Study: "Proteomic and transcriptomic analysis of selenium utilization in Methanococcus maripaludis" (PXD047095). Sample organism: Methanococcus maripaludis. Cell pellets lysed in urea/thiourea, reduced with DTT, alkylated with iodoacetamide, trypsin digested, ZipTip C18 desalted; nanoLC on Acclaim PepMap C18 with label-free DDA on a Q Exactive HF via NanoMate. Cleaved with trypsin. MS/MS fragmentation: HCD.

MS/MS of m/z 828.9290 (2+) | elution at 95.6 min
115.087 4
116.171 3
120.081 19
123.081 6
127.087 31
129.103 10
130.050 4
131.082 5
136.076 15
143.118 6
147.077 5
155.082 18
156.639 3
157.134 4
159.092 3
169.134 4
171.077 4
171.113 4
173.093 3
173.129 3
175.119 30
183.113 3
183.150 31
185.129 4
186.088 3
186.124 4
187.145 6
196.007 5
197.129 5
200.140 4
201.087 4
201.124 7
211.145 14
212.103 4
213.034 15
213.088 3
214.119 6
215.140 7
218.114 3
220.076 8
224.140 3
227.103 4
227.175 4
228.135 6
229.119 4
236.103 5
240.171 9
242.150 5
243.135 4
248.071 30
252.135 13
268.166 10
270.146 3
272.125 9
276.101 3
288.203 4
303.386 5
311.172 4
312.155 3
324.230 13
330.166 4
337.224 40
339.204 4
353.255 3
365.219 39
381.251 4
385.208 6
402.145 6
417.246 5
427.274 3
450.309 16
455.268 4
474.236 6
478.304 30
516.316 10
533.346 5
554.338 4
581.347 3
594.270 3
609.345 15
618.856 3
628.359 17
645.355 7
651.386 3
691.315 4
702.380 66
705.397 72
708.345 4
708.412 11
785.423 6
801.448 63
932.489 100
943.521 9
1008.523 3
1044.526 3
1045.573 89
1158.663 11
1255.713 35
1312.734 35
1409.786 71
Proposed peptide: SC[Carbamidomethyl]PGPILMVGEVLER
Reliability: 99%
Modifications: carbamidomethylation on C2 | Chemical formula: C71H121N19O22S2 | Mass error: +3.6 ppm | Intensity explained: 71% | Bond coverage: 12 of 14 | Cleavage: one end was not made by the enzyme
Ions assigned:
175.119 → y1 +R
417.246 → y3 +LE
516.316 → y4 +V
645.355 → y5 +E
702.380 → y6 +G
801.448 → y7 +V
932.489 → y8 +M
1045.573 → y9 +L
1158.663 → y10 +I
1255.713 → y11 +P
628.359 → y11^2
1312.734 → y12 +G
1409.786 → y13 +P
705.397 → y13^2
248.071 → b2 +SC[Carbamidomethyl]
402.145 → b4 +PG
594.270 → b6-18
220.076 → a2
127.087 → internal PG-28
155.082 → internal PG
183.150 → internal PI-28
201.124 → internal EV-28
211.145 → internal PI
215.140 → internal LE-28
227.175 → internal IL
229.119 → internal EV
243.135 → internal LE
252.135 → internal PGP
268.166 → internal GPI
324.230 → internal PIL
365.219 → internal PGPI
381.251 → internal GPIL
385.208 → internal VGEV
455.268 → internal PILM
478.304 → internal PGPIL
554.338 → internal PILMV
609.345 → internal PGPILM